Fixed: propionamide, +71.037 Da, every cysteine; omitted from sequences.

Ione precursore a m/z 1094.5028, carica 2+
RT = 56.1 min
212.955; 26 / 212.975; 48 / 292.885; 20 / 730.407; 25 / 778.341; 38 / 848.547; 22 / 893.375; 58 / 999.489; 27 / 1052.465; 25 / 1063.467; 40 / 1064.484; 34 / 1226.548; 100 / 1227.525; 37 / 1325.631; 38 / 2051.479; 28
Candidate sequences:
1. ETFGVNNTVYGIDAM(ox)NPSSR | fairly confident
Mods: oxidation on M15; Molecular formula: C92H142N26O34S; Error: +0.4 ppm; Share of listed intensity explained: 53%; Bonds covered: 5 of 19
Fragment ions: 778.341 = y7 | 893.375 = y8 +D | 1063.467 = y10 +GI | 1226.548 = y11 +Y | 1325.631 = y12 +V | 999.489 = y10-CH4SO

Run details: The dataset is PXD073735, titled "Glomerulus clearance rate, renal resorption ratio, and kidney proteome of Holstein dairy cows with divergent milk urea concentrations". Derived from Bos taurus. Conditions of this sample: strain: German Holstein; material: kidney cortex and medulla; medium: total mixed ration, 15% crude protein. Digestion was done with trypsin. The experiment used Q Exactive HF as its mass spectrometer.